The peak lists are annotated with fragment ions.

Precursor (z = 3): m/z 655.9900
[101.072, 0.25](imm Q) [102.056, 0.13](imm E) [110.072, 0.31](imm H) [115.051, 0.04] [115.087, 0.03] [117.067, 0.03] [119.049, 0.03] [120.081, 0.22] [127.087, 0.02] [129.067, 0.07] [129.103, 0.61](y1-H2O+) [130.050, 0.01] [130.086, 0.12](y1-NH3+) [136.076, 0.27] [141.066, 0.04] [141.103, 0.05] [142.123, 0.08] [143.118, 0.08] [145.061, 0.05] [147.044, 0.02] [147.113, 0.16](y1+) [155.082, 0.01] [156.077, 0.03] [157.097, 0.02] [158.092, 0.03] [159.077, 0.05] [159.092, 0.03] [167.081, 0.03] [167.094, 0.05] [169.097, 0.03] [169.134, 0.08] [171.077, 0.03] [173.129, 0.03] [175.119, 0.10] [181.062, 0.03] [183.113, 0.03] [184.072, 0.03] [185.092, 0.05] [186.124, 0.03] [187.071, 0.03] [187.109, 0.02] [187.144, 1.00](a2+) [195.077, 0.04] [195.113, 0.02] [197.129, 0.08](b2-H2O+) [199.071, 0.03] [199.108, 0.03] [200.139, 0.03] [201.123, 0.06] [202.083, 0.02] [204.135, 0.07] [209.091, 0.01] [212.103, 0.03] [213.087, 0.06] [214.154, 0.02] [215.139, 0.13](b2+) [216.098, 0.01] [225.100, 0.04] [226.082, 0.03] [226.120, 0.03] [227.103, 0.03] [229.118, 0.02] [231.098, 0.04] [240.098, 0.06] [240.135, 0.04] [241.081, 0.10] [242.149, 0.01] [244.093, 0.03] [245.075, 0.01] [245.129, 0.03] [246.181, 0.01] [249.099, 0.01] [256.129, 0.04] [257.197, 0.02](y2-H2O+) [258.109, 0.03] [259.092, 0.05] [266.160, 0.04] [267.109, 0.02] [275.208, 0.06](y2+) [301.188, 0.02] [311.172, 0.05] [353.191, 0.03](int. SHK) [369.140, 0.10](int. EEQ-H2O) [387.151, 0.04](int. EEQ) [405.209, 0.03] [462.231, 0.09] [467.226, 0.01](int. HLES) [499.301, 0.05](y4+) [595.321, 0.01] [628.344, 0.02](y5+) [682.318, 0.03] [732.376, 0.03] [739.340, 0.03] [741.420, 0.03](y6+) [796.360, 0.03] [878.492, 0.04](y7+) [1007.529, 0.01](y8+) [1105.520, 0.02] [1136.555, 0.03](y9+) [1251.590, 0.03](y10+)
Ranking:
1. TIEEQLDEEHLESHKK via the M+1 peak 90%
Modified residues: none
Chemical formula: C83H133N23O32
Monoisotopic mass: 1963.9487 Da
Intensity explained: 50%
Cleavages seen: 10 of 15
Source protein: PALM2-AKAP2 fusion protein (PALM2AKAP2, Q9Y2D5)
Measured neutral mass: 1964.948 Da (M+1 peak)
Order taken from the database: T1-I2, E3-L6, S13-H14

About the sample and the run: The sample was prepared from Homo sapiens. Proteolytic enzyme: trypsin. Which fragmentation method? HCD.